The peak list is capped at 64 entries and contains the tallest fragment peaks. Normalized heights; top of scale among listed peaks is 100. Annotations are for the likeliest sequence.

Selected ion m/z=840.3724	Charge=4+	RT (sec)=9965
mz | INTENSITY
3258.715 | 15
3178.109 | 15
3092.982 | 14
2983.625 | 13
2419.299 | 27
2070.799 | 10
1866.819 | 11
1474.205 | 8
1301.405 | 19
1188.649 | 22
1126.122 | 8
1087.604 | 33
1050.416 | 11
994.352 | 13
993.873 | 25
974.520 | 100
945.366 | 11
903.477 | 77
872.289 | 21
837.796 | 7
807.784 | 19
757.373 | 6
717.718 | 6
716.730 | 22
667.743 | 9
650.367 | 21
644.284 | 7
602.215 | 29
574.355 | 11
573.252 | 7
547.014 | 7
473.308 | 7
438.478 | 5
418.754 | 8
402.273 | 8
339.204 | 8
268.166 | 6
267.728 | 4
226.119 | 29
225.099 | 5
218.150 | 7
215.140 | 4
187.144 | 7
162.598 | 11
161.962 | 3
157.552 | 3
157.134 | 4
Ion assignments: 218.150 is y2 +AK, 402.273 is y4 +AL, 473.308 is y5 +A, 574.355 is y6 +T, 903.477 is y9 +DDV, 974.520 is y10 +A, 1087.604 is y11 +L, 1188.649 is y12 +T, 225.099 is b2 +HS, 1301.405 is b11, 716.730 is b12²⁺ +M, 837.796 is b14²⁺ +LE, 993.873 is b17²⁺ +SPQ, 1050.416 is b18²⁺ +L, 602.215 is b11-H3PO4²⁺, 667.743 is b12-H3PO4²⁺, 872.289 is b15-H2O²⁺, 187.144 is int. TL-CO, 215.140 is int. TL, 226.119 is int. PQ, 339.204 is int. PQL
ID: HSHM[Oxidation]S[Phospho]SSGS[Phospho]INMLESPQLATLADDVTAALAK - outside chance; alternatively HSHM[Oxidation]SS[Phospho]SGS[Phospho]INMLESPQLATLADDVTAALAK - outside chance; alternatively HSHM[Oxidation]SSS[Phospho]GS[Phospho]INMLESPQLATLADDVTAALAK - outside chance; alternatively HSHM[Oxidation]S[Phospho]SS[Phospho]GSINMLESPQLATLADDVTAALAK - outside chance
Positional isomers that this scan does not fully resolve.
Neutral mass: 3357.460 Da

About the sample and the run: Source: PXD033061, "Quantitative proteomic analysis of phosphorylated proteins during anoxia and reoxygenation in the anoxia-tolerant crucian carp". Origin (species): Carassius carassius. Conditions of this sample: material: brain; extract: phosphopeptides (TiO2 enrichment). Proteins were proteolysed with trypsin. MS/MS acquired on Q Exactive.